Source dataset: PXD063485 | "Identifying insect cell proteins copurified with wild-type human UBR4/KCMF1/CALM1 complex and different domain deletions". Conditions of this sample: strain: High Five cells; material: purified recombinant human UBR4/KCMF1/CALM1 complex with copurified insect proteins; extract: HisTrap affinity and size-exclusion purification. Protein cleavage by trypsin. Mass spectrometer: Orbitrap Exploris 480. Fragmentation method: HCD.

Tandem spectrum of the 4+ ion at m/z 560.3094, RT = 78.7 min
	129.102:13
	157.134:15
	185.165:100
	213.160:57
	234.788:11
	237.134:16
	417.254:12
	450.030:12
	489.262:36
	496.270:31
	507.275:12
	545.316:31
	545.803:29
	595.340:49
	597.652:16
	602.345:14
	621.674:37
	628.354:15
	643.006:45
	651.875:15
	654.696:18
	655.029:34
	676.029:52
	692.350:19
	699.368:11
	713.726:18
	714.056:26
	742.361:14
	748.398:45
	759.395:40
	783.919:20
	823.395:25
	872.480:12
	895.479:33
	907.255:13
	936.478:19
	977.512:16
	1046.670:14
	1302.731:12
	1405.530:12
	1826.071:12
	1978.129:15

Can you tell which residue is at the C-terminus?
Lysine [K].

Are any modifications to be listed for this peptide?
Yes: oxidation on M14.

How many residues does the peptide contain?
The peptide has 18 residues.

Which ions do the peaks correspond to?
417.254 y3 +NRK | 545.316 y4 +Q | 692.350 y5 +M(+15.99) | 823.395 y6 +M | 936.478 y7 +L | 895.479 y14 2+ | 643.006 y15 3+ +H | 676.029 y16 3+ +V | 507.275 y16 4+ | 713.726 y17 3+ +L | 213.160 b2 +VL | 595.340 b10 2+ | 651.875 b11 2+ +I | 129.102 y1-H2O | 628.354 y5-CH4SO | 759.395 y6-CH4SO | 872.480 y7-CH4SO | 185.165 a2 | 237.134 int. VH | 714.056 y17 3+ iso1

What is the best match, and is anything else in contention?
VLVHNVRELEILMM(+15.99)QNRK [90%]; alternatively VLVHNVRELEILM(+15.99)MQNRK [5%]